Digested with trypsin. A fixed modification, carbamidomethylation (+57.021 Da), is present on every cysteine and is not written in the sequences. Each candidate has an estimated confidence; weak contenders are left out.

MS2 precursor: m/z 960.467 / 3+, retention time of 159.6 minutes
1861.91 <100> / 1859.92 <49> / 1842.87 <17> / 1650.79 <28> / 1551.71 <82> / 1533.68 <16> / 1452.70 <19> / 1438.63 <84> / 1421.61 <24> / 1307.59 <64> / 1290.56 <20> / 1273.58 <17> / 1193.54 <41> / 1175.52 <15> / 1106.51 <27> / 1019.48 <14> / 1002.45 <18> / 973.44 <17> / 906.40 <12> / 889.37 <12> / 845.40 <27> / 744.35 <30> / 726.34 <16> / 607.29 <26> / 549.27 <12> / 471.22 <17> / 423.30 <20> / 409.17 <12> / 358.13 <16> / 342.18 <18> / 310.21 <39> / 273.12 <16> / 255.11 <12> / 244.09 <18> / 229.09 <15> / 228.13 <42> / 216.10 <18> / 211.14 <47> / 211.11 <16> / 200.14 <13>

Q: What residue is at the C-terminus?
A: Lysine, K.

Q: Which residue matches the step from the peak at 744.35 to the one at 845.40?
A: The spacing of 101.05 matches threonine (T), whose residue mass is 101.05.

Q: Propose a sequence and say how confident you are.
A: {"LNNEYGTNIPLVLMNSFNTHTETEK": "99%"}

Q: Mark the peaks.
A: 607.29 -> y5, 744.35 -> y6 +H, 845.40 -> y7 +T, 1106.51 -> y9 +FN, 1193.54 -> y10 +S, 1307.59 -> y11 +N, 1438.63 -> y12 +M, 1551.71 -> y13 +L, 1650.79 -> y14 +V, 228.13 -> b2 +LN, 342.18 -> b3 +N, 471.22 -> b4 +E, 906.40 -> b8, 1019.48 -> b9 +I, 726.34 -> y6-H2O, 1175.52 -> y10-H2O, 1290.56 -> y11-NH3, 211.11 -> b2-NH3, 889.37 -> b8-NH3, 1002.45 -> b9-NH3, 200.14 -> a2, 211.14 -> int IP, 216.10 -> int TN, 229.09 -> int NN, 244.09 -> int NE, 255.11 -> int GTN-H2O, 273.12 -> int GTN, 310.21 -> int PLV, 358.13 -> int NNE, 423.30 -> int IPLV

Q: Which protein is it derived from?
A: UTP--glucose-1-phosphate uridylyltransferase (A0A3Q0KM39), residues 140 to 164.

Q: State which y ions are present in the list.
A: y5, y6, y7, y9, y10, y11, y12, y13 and y14.

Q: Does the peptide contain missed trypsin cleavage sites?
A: None.

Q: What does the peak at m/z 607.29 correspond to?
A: The m/z 607.29 peak is y5, meaning the last 5 residues (TETEK), charge 1+.